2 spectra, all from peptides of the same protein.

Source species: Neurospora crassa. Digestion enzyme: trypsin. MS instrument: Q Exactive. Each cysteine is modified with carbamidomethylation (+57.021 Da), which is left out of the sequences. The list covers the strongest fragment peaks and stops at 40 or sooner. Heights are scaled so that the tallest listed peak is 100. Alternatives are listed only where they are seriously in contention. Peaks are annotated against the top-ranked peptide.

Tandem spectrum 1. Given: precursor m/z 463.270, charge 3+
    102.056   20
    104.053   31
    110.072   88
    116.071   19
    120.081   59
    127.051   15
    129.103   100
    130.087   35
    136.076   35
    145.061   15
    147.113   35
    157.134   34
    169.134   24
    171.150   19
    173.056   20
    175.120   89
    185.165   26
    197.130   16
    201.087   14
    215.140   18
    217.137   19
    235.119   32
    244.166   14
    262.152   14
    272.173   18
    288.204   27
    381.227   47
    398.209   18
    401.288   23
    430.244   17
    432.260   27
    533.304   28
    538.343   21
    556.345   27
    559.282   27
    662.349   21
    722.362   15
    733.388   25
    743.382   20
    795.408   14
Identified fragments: 175.120 -> y1 +R; 262.152 -> y2 +S; 432.260 -> y4 +AV; 533.304 -> y5 +T; 662.349 -> y6 +E; 733.388 -> y7 +A; 556.345 -> b6; 538.343 -> b6-H2O; 102.056 -> immonium E
Suggested sequence: KAATIAVAETAVSR
Assignment confidence: high, 99%
Other candidates: n/a

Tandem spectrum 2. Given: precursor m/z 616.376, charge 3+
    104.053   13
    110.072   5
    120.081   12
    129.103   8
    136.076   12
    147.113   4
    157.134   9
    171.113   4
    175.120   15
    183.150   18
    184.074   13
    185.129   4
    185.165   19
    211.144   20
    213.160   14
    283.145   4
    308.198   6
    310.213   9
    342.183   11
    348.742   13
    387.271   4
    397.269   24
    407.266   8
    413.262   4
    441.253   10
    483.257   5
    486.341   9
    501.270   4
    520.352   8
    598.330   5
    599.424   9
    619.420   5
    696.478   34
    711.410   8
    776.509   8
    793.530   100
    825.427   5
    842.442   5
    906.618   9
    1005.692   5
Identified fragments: 175.120 -> y1 +R; 387.271 -> y3 +LV; 486.341 -> y4 +V; 599.424 -> y5 +L; 696.478 -> y6 +P; 348.742 -> y6++; 793.530 -> y7 +P; 397.269 -> y7++; 906.618 -> y8 +I; 1005.692 -> y9 +V; 213.160 -> b2 +VL; 501.270 -> b5 +NSS; 598.330 -> b6 +P; 711.410 -> b7 +I; 842.442 -> b8 +M; 776.509 -> y7-NH3; 483.257 -> b5-H2O; 825.427 -> b8-NH3; 185.165 -> a2; 183.150 -> int. PI-CO; 211.144 -> int. PI; 308.198 -> int. IPP; 310.213 -> int. VIP; 342.183 -> int. PIM; 407.266 -> int. VIPP; 441.253 -> int. PIMV; 520.352 -> int. PPLVL; 619.420 -> int. PPLVLV; 104.053 -> immonium M
Suggested sequence: VLNSSPIMVIPPLVLVR
Assignment confidence: high, 99%
Other candidates: n/a

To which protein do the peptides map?
Sidoreflexin (NCU00227, Q7RZY4).

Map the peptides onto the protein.
KAATIAVAETAVSR (242-255), VLNSSPIMVIPPLVLVR (256-272).

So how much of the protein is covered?
31 of 340 residues; coverage 9%.